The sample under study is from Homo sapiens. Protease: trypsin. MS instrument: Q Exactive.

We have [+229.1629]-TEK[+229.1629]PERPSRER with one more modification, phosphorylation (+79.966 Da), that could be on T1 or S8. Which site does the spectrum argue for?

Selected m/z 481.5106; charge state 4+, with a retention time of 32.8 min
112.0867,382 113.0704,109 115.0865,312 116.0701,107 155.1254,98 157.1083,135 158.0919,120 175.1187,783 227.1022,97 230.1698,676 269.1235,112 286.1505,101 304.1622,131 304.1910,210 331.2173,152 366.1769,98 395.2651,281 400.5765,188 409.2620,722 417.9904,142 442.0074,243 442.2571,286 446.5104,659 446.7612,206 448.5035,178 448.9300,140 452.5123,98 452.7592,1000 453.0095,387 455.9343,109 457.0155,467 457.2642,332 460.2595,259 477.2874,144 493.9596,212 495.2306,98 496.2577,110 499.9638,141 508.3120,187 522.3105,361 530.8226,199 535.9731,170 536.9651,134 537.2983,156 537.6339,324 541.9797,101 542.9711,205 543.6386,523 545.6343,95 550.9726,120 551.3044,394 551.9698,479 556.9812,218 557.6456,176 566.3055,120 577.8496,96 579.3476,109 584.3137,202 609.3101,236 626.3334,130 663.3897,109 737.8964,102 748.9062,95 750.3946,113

With the modification at S8, the peptide reads [+229.1629]-TEK[+229.1629]PERPS[+79.9663]RER. With the modification on S8 there is a fit to b6^3 at 400.5765, b3^2 at 409.2620 and b5^2 at 522.3105; with it on T1 there is not.

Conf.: secure, 99%
Fragment ions: [(175.12, "y1"), (304.16, "y2"), (331.22, "b1"), (460.26, "b2"), (409.26, "b3^2"), (522.31, "b5^2"), (400.58, "b6^3"), (157.11, "y1-H2O"), (158.09, "y1-NH3"), (286.15, "y2-H2O"), (626.33, "y5-H3PO4"), (457.02, "p-H3PO4^4"), (112.09, "immonium R-NH3"), (230.17, "whole tag"), (457.26, "p-H3PO4^4 iso1")]